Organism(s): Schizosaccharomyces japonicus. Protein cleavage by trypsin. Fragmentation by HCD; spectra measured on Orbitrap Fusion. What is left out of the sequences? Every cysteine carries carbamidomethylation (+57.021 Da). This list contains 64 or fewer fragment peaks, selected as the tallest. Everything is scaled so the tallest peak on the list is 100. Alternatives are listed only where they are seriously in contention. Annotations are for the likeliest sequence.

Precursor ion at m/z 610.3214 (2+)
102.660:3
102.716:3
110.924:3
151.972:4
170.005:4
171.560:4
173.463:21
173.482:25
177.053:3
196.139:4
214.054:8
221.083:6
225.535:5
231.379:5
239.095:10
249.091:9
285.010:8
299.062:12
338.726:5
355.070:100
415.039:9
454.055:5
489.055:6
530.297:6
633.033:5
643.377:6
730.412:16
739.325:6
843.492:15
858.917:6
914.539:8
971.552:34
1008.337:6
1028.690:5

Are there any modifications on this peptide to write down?
Yes. What should be reported: oxidation on M2.

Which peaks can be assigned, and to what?
  530.297 y5+
  643.377 y6+
  730.412 y7+
  843.492 y8+
  914.539 y9+
  971.552 y10+
  249.091 b2+

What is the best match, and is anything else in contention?
TM[+15.9949]GALSITANPK, 99%

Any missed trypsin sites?
None were missed.

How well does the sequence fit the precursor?
Calculation gives m/z 610.3212, hence an error of +0.3 ppm.